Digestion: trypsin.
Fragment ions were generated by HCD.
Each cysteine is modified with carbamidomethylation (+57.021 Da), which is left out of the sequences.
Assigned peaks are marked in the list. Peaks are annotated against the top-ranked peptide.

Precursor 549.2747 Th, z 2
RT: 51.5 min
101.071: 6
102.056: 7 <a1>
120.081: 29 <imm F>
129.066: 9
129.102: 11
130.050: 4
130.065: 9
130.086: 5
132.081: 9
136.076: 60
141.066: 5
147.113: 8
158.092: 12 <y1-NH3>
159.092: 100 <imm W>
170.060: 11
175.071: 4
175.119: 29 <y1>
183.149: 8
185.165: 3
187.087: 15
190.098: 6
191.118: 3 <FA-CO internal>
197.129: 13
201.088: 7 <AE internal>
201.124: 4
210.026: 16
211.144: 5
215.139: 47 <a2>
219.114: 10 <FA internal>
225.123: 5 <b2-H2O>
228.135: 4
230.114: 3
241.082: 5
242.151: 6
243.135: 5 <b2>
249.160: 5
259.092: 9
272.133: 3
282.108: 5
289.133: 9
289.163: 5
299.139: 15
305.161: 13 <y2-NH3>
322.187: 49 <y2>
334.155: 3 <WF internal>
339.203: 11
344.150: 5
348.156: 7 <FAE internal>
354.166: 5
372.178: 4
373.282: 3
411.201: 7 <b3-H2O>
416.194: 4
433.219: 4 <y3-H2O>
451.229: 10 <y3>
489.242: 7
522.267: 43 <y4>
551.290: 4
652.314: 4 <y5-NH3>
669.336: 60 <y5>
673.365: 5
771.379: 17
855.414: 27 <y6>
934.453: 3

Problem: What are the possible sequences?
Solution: ELWFAEFR
Posterior probability: 0.99
Next best: n/a

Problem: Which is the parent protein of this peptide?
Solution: Dynein axonemal heavy chain 3 (DNAH3, Q8TD57), residues 356 to 363.

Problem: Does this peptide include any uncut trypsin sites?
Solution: None present.